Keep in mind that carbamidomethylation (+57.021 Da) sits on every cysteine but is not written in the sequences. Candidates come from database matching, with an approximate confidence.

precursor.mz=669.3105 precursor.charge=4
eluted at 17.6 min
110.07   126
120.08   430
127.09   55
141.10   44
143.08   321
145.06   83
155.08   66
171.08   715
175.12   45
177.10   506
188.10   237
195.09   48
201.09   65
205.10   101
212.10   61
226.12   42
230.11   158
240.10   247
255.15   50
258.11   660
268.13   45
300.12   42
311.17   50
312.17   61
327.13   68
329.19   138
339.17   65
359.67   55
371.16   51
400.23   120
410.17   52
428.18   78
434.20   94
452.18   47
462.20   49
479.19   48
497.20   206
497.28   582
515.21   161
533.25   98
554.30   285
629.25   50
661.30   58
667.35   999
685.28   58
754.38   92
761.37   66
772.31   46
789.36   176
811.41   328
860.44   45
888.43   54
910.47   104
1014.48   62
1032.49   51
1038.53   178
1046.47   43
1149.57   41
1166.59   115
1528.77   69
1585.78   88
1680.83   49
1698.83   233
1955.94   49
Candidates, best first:
1. GFP(ox)GSP(ox)GSP(ox)GSP(ox)GPAGHQGAVGSP(ox)GPAGPR (70%)
Labelled peaks: 175.12 (y1 +R), 329.19 (y3 +GP), 400.23 (y4 +A), 497.28 (y5 +P), 554.30 (y6 +G), 667.35 (y7 +P(ox)), 754.38 (y8 +S), 811.41 (y9 +G), 910.47 (y10 +V), 1038.53 (y12 +GA), 1166.59 (y13 +Q), 1528.77 (y17), 1585.78 (y18 +G), 1698.83 (y19 +P(ox)), 1955.94 (y22 +P(ox)GS), 205.10 (b2 +GF), 462.20 (b5 +P(ox)GS), 255.15 (y2-NH3), 312.17 (y3-NH3), 1149.57 (y13-NH3), 1680.83 (y19-H2O), 177.10 (a2), 434.20 (a5), 127.09 (internal GP-CO), 143.08 (internal P(ox)G-CO), 145.06 (internal GS), 155.08 (internal GP), 171.08 (internal P(ox)G), 195.09 (internal GH), 201.09 (internal SP(ox)), 226.12 (internal GPA), 240.10 (internal P(ox)GS-H2O), 258.11 (internal P(ox)GS), 268.13 (internal P(ox)GP), 339.17 (internal P(ox)GPA), 371.16 (internal P(ox)GSP(ox)), 428.18 (internal P(ox)GSP(ox)G), 515.21 (internal P(ox)GSP(ox)GS), 533.25 (internal P(ox)GPAGH), 110.07 (H immonium), 120.08 (F immonium)

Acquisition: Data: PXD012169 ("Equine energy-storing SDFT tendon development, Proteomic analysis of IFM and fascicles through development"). In terms of species, the sample is from Equus caballus. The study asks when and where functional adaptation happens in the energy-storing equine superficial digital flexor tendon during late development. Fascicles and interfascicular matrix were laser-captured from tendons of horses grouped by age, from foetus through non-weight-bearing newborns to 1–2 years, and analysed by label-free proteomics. Sample details: material: superficial digital flexor tendon interfascicular matrix; time: 1-2 years. Cleaved with trypsin. Instrument for these spectra: Q Exactive.